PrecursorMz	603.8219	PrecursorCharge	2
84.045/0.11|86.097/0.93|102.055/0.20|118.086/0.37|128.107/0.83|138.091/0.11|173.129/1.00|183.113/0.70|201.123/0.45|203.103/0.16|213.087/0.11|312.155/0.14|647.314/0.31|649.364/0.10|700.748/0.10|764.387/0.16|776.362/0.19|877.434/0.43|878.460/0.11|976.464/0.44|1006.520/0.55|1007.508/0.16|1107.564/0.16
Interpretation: VTELDRFDLV
Conf.: 99%
Not ruled out: none close
Modified residues: none; Formula: C54H87N13O18; Mass error: +0.0 ppm; Intensity explained: 68%; Backbone bonds with an ion: 6 of 9; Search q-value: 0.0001; Source protein: Catalase-peroxidase (katG, A0A4Y3QIB7); Protein positions: 741-750
Annotated peaks: [(84.05, "imm(E-H2O)"), (86.10, "imm(L/I)"), (102.06, "imm(E)"), (118.09, "y1"), (173.13, "a2"), (183.11, "b2-H2O"), (201.12, "b2"), (312.16, "b3-H2O"), (649.36, "y5"), (764.39, "y6"), (976.46, "b8"), (1006.52, "y8"), (1107.56, "y9")]

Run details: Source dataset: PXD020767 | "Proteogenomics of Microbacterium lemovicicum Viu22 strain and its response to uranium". The origin of the sample is Microbacterium sp. LEw-1055. Sample details: strain: Viu22. Digestion of the proteins employed trypsin. MS used: Q Exactive HF.